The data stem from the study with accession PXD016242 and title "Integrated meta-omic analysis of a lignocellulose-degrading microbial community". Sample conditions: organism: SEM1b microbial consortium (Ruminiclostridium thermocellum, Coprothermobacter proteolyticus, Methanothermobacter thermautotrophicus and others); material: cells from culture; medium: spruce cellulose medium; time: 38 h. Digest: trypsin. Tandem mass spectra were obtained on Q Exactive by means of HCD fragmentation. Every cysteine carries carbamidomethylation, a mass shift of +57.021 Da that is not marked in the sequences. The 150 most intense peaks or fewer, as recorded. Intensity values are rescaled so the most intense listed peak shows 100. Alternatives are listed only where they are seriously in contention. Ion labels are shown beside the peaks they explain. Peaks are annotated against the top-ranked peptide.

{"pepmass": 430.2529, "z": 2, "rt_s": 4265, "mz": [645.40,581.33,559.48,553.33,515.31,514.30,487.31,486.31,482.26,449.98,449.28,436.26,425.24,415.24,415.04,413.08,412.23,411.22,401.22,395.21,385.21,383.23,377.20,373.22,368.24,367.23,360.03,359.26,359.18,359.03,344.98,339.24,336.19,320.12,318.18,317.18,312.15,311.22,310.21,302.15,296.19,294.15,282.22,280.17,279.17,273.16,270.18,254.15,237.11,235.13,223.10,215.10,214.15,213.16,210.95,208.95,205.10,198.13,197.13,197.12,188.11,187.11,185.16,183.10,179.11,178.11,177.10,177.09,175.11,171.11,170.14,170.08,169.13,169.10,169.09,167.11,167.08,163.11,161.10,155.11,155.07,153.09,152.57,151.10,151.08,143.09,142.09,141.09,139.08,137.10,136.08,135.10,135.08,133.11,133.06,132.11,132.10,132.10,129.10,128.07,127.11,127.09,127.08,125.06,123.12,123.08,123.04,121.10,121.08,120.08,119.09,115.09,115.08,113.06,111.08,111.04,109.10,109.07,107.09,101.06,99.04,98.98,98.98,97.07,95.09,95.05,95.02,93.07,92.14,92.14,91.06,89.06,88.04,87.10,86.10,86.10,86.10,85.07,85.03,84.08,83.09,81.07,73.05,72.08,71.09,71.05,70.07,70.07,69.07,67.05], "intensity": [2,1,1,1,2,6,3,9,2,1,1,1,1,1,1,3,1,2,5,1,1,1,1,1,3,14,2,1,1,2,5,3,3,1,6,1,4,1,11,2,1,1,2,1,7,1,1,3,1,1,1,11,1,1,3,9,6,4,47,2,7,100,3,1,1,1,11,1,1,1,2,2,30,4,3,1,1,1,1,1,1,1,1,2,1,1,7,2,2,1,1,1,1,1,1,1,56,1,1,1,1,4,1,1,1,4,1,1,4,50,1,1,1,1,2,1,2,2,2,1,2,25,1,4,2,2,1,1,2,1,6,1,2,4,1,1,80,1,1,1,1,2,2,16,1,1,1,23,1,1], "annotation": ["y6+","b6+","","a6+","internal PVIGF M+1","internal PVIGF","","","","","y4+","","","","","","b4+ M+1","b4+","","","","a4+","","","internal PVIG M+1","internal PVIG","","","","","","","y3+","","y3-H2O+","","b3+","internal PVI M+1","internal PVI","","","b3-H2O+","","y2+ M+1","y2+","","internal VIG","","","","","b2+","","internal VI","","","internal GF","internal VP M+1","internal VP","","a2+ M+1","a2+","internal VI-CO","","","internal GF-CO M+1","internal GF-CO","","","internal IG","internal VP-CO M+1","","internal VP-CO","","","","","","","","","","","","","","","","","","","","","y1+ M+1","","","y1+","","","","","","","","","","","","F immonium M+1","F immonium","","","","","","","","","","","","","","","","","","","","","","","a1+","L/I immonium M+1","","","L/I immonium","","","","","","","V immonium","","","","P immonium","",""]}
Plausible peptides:
#1 DVPVIGFL | secure, 98%
Mods: none; Precursor mass error: +7.1 ppm; Cleavages seen: 6 of 7; Taxon: Coprothermobacter proteolyticus; Observed mass: 858.491 Da; Cleavage: one end was not made by the enzyme; Order not fixed by the main ion series: D1-V2